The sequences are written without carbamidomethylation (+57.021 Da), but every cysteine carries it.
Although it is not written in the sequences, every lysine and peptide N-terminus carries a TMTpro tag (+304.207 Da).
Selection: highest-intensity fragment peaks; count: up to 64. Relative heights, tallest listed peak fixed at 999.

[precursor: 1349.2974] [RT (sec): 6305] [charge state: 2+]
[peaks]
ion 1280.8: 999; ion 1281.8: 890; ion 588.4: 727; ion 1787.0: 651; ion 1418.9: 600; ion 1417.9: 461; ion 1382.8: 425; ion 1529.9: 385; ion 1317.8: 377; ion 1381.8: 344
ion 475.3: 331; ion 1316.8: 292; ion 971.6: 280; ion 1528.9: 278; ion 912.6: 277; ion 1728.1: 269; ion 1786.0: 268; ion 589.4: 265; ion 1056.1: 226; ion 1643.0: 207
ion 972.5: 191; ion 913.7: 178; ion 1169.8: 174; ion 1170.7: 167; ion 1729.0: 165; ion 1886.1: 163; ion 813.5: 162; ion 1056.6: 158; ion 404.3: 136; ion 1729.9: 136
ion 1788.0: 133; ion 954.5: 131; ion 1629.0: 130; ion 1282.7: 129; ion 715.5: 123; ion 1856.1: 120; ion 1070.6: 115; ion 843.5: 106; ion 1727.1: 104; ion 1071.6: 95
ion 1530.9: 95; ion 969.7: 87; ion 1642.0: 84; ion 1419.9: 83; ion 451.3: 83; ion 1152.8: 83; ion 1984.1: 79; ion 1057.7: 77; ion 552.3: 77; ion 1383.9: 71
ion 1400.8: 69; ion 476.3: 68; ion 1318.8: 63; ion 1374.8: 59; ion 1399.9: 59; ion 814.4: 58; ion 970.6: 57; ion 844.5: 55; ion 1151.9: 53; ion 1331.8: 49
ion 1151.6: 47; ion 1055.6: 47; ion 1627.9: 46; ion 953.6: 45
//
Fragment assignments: y1 +K at 451.3, y2 +T at 552.3, y3 +Y at 715.5, y4 +Q at 843.5, y5 +Q at 971.6, y6 +V at 1070.6, y8 +PL at 1280.8, y9 +T at 1381.8, y10 +F at 1528.9, y11 +L at 1642.0, y12 +S at 1729.0, y13 +G at 1786.0, y16^2+ +PQV at 1055.6, b1 +V at 404.3, b2 +A at 475.3, b3 +L at 588.4, b5 +PQ at 813.5, b6 +V at 912.6, b7 +G at 969.7, b8 +S at 1056.6, b9 +L at 1169.8, b10 +F at 1316.8, b11 +T at 1417.9, b13 +PL at 1627.9, b14 +V at 1727.1, y5-18 at 953.6, y5-17 at 954.5, b9-18 at 1151.9, b9-17 at 1152.8, b11-18 at 1399.9, b11-17 at 1400.8, b2 13C at 476.3, b3 13C at 589.4, b5 13C at 814.4, y4 13C at 844.5, b6 13C at 913.7, b7 13C at 970.6, y5 13C at 972.5, b8 13C at 1057.7, y6 13C at 1071.6, y8 13C at 1281.8, y12 13C at 1729.9
Proposed peptide: VALPQVGSLFTPLVQQYTK - 0.99
Molecular formula: C114[13C]14H207N25[15N]4O33
Share of listed intensity explained: 65%
Backbone bonds with an ion: 16 of 18
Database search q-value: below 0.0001
From protein: Maltose/maltodextrin ABC transporter, substrate binding periplasmic protein MalE (KY5_2223, A0A291Q685)
Position in protein: 383-401
Organism: Streptomyces formicae
Order not shown by the fragments: P4-Q5, P12-L13

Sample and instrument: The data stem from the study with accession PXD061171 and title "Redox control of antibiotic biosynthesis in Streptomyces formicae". The specimen is from Streptomyces formicae. Experimental condition: material: whole-cell biomass; medium: SFM agar; time: 5 days growth. The proteins had been digested by trypsin. Tandem mass spectra were obtained on Orbitrap Eclipse by means of CID fragmentation. Fragments were measured at unit resolution, so match them within 0.5 m/z.